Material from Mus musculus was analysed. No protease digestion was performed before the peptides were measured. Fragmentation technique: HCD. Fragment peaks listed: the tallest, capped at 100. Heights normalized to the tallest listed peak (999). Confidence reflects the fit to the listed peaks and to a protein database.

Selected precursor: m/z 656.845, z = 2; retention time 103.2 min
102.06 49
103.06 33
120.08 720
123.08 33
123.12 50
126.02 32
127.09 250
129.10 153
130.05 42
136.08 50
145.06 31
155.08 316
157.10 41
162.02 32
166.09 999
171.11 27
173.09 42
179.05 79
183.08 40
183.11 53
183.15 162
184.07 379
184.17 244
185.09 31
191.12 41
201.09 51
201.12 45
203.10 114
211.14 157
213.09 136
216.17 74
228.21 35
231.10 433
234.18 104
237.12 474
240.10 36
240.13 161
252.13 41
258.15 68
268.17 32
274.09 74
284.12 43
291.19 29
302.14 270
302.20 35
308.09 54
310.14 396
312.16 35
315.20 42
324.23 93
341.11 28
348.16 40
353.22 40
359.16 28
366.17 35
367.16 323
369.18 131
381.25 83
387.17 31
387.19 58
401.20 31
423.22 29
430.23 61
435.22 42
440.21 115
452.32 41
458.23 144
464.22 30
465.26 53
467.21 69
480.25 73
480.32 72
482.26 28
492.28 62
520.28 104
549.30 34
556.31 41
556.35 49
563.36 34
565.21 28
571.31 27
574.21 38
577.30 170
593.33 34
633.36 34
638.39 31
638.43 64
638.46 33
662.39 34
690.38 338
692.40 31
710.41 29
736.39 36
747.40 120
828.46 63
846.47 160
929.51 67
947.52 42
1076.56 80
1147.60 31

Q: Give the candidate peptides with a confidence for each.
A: GPPDPILGVTEAF 0.99

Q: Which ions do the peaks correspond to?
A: [(102.06, "imm(E)"), (120.08, "imm(F)"), (127.09, "a2"), (129.10, "int GV-28"), (155.08, "b2"), (157.10, "int GV"), (166.09, "y1"), (171.11, "int LG"), (173.09, "int EA-28"), (183.08, "int EA-18"), (183.11, "int VT-18"), (183.15, "int PI-28"), (185.09, "int PD-28"), (201.09, "int EA"), (201.12, "int VT"), (203.10, "int TE-28"), (211.14, "int PI"), (213.09, "int PD"), (231.10, "int TE"), (237.12, "y2"), (240.13, "int GVT-18"), (252.13, "b3"), (258.15, "int GVT"), (284.12, "int TEA-18"), (302.14, "int TEA"), (310.14, "int PPD"), (324.23, "int PIL"), (348.16, "y3-18"), (366.17, "y3"), (367.16, "b4"), (381.25, "int PILG"), (387.19, "int GVTE"), (401.20, "int VTEA"), (423.22, "int PDPI"), (464.22, "b5"), (467.21, "y4"), (480.32, "int PILGV"), (520.28, "int PPDPI"), (549.30, "a6"), (577.30, "b6"), (593.33, "int PDPILG"), (633.36, "int PPDPIL"), (662.39, "a7"), (690.38, "b7"), (736.39, "y7"), (747.40, "b8"), (828.46, "b9-18"), (846.47, "b9"), (929.51, "b10-18"), (947.52, "b10"), (1076.56, "b11"), (1147.60, "b12")]

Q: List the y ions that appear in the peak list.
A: y1, y2, y3, y4 and y7.

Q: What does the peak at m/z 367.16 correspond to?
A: The ion observed at m/z 367.16 is b4. It represents the first 4 residues (GPPD), charge 1+.

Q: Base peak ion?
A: The peak at m/z 166.09 is the ion y1, which here means the last residue (F), charge 1+.